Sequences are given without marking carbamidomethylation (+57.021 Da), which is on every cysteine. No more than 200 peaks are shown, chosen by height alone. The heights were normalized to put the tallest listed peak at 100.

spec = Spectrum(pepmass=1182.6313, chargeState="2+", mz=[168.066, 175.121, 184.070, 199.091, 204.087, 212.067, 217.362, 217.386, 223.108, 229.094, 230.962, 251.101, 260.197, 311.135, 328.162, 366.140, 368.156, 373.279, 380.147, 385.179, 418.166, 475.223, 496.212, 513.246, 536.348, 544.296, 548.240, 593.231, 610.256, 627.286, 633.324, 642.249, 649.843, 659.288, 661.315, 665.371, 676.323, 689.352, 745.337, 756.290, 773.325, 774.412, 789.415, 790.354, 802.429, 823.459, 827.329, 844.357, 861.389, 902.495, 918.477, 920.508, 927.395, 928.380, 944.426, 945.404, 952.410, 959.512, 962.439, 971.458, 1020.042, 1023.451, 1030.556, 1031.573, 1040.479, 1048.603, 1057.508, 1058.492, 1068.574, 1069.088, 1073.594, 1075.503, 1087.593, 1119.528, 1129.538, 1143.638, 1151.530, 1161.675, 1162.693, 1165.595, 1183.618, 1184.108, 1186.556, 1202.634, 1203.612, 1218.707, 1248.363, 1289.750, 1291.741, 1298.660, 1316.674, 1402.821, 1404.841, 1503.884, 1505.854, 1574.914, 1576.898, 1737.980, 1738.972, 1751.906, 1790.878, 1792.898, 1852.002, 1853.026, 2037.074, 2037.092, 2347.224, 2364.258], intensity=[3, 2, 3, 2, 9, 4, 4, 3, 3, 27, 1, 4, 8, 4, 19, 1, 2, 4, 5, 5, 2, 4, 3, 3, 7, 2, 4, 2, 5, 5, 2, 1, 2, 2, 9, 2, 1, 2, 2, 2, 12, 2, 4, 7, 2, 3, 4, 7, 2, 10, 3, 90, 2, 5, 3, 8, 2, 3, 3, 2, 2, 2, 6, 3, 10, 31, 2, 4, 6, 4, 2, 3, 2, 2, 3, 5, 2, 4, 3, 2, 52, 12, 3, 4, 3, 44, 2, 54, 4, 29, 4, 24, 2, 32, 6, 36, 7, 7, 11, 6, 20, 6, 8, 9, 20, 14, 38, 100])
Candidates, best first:
- NNVGQNYATIAGLKPGTEYIIK [confident]
Modifications: none
Theoretical neutral mass: 2363.2485 Da
Precursor error: -0.2 ppm
Intensity explained: 67%
Bond coverage: 17 of 21
From protein: Fibronectin (fn1b, A2CEW3)
Position in protein: 2064-2085
Species: Danio rerio
Order not fixed by the main ion series: G16-E18, I21-K22
Ion assignments: 2364.258 precursor; 920.508 y8; 1289.750 y12; 1218.707 y11; 1574.914 y15; 1503.884 y14; 1048.603 y9; 1298.660 b13-H2O; 229.094 b2; 1402.821 y13; 328.162 b3; 2037.092 y19; 773.325 b7-NH3; 1738.972 y16 M+1; 902.495 y8-H2O; 661.315 internal PGTEYI; 260.197 y2; 945.404 b9-NH3; 1852.002 y17; 790.354 b7; 536.348 y4; 844.357 b8-NH3; 1737.980 y16; 1068.574 y20^2; 385.179 b4; 627.286 b6; 610.256 b6-NH3; 212.067 b2-NH3; 311.135 b3-NH3; 373.279 y3; 1058.492 b10-NH3; 1316.674 b13; 1161.675 y10; 513.246 b5; 1075.503 b10; 823.459 y7; 1186.556 b12-NH3; 1031.573 y9-NH3; 944.426 b9-H2O; 496.212 b5-NH3; 1129.538 b11-NH3; 962.439 b9; 1057.508 b10-H2O; 861.389 b8; 368.156 b4-NH3

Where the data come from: Sample origin: Danio rerio. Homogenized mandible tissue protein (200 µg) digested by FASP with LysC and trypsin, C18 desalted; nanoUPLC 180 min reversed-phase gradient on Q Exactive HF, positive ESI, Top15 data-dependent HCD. Sample conditions: material: regenerating mandible tissue. Proteins were proteolysed with trypsin. Instrument: Q Exactive HF. Fragment peaks have been charge-reduced to 1+ wherever their charge could be determined.